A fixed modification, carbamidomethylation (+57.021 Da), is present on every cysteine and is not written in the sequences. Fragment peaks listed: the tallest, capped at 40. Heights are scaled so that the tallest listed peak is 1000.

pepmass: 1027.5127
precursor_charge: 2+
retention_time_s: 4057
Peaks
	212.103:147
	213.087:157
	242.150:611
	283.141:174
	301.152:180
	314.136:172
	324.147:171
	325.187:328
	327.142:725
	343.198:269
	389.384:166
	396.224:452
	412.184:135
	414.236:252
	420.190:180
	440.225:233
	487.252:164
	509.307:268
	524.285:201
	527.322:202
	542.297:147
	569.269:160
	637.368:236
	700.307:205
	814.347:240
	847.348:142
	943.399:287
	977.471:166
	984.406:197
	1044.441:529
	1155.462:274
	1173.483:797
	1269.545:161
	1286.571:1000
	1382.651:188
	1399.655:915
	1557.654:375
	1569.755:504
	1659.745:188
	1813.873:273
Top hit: LQTAAGLLIETENMELHNG (confident)
Chemical formula: C87H144N24O31S
Intensity explained: 73%
Bond coverage: 15 of 18
Protein: Uncharacterized protein (FUT82_12870, A0A0B7GZW9)
Location: 551-569
Measured neutral mass: 2053.011 Da
Matched peaks: y3 at 327.142, y4 at 440.225, y5 at 569.269, y6 at 700.307, y7 at 814.347, y8 at 943.399, y9 at 1044.441, y10 at 1173.483, y11 at 1286.571, y12 at 1399.655, y14 at 1569.755, b2 at 242.150, b3 at 343.198, b4 at 414.236, b6 at 542.297, y10-H2O at 1155.462, y11-NH3 at 1269.545, b3-H2O at 325.187, b4-H2O at 396.224, b6-H2O at 524.285, b7-H2O at 637.368, internal-QTA-H2O at 283.141, internal-QTA at 301.152

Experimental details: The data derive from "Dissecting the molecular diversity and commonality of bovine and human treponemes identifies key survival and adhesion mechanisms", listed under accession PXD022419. Sample conditions: organism: Treponema phagedenis; material: cell pellet. Protease for the digest: trypsin. The peptides were measured on Q Exactive.